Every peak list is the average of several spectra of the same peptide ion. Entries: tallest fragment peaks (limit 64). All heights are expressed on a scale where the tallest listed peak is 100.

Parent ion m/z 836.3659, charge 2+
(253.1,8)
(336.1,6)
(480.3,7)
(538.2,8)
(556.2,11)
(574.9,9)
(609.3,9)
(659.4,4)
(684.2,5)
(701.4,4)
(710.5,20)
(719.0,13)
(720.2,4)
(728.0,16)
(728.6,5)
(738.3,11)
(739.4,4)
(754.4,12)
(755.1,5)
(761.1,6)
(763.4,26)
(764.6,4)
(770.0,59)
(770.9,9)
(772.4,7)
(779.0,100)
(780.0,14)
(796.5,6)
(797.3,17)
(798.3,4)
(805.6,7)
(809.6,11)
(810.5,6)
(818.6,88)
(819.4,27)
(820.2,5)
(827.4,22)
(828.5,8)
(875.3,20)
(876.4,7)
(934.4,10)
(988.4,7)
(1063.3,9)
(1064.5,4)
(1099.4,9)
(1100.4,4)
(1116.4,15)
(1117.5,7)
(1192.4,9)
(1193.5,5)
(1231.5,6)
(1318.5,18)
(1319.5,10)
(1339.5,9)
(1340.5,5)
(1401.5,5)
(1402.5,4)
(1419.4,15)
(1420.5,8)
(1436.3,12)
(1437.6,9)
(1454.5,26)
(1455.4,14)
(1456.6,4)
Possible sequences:
#1 DHTSDQLHEEFDAK (confidence 99%)
Molecular formula: C70H102N20O28
Monoisotopic mass: 1670.7172 Da
Order taken from the database: none
Peak identities: b2 at 253.1 | b3-H2O at 336.1 | y4 at 480.3 | b5-H2O at 538.2 | b5 at 556.2 | y5 at 609.3 | b6 at 684.2 | y12++ at 710.5 | b12++ at 728.0 | y6 at 738.3 | y6 iso1 at 739.4 | b13++ at 763.4 | y13-H2O++ at 770.0 | y13++ at 779.0 | b7 at 797.3 | b7 iso1 at 798.3 | p-H2O++ at 827.4 | y7 at 875.3 | y7 iso1 at 876.4 | b8 at 934.4 | y8 at 988.4 | b9 at 1063.3 | b9 iso1 at 1064.5 | y9-NH3 at 1099.4 | y9-NH3 iso1 at 1100.4 | y9 at 1116.4 | y9 iso1 at 1117.5 | b10 at 1192.4 | b10 iso1 at 1193.5 | y10 at 1231.5 | y11 at 1318.5 | y11 iso1 at 1319.5 | b11 at 1339.5 | b11 iso1 at 1340.5 | y12-H2O at 1401.5 | b12 at 1454.5 | b12 iso1 at 1455.4

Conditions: The sample comes from Escherichia coli. Note that fragmentation was by CID. Fragment m/z values are accurate only to about 0.5.